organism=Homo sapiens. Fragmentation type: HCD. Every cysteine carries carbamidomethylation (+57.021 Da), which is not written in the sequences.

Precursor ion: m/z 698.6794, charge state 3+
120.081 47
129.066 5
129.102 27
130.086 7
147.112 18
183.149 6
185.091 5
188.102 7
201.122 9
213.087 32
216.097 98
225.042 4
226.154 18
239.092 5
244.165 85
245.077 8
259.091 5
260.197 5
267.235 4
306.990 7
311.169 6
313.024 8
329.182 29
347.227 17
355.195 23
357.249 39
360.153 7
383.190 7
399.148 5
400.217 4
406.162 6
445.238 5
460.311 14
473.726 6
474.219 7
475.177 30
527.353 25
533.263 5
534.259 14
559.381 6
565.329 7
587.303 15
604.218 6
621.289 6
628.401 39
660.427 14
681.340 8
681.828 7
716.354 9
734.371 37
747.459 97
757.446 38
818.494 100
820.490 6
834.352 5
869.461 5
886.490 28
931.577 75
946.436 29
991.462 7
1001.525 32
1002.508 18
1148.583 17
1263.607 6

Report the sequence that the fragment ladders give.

Precursor at m/z 698.6794 and 3+, hence neutral mass 2093.016 Da.

Stepping through the y ions from the C-terminus, beginning from water plus a proton (19.018):
y1 147.112: +128.094 = K
y2 244.165: +97.053 = P
y3 357.249: +113.084 = L/I
y5 527.353: +170.104 = a mass that would fit A + V, or G + L/I
y6 628.401: +101.048 = T
y7 757.446: +129.045 = E
y8 886.490: +129.044 = E
y9 1001.525: +115.035 = D
y10 1148.583: +147.058 = F
y11 1263.607: +115.024 = D
MH+ exceeds the last y ion by 830.42, corresponding to a gap that this step does not resolve

Here is the b series, read from the N-terminus and starting from a proton (1.007):
b2 201.122: +200.115 = a mass that would fit L/I + S, or T + V
b 587.303: +386.181 = a gap that this step does not resolve
b 734.371: +147.068 = F
b 946.436: +212.065 = a mass that would fit D + P

From b 734.371, y 1263.607 and the neutral mass: 97.05 = P

Combined: [200.115][386.181]FPDFDEET[170.104]LPK. These steps give only the mass of each gap. L is written for L/I.

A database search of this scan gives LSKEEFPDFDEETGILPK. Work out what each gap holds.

200.115 = LS (calculated 200.116)
386.181 = KEE (calculated 386.180)
170.104 = GI (calculated 170.106)
Its calculated mass is 2093.020 Da, and the precursor gives 2093.016.

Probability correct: 99%
Fragment assignments: 147.112 -> y_1 | 244.165 -> y_2 | 357.249 -> y_3 | 527.353 -> y_5 | 628.401 -> y_6 | 757.446 -> y_7 | 886.490 -> y_8 | 1001.525 -> y_9 | 1148.583 -> y_10 | 1263.607 -> y_11 | 201.122 -> b_2 | 587.303 -> b_5 | 734.371 -> b_6 | 946.436 -> b_8 | 473.726 -> b_8²⁺ | 129.102 -> y_1-H2O | 130.086 -> y_1-NH3 | 226.154 -> y_2-H2O | 869.461 -> y_8-NH3 | 716.354 -> b_6-H2O | 360.153 -> internal-FPD | 406.162 -> internal-EEF | 474.219 -> internal-SKEE | 120.081 -> imm. F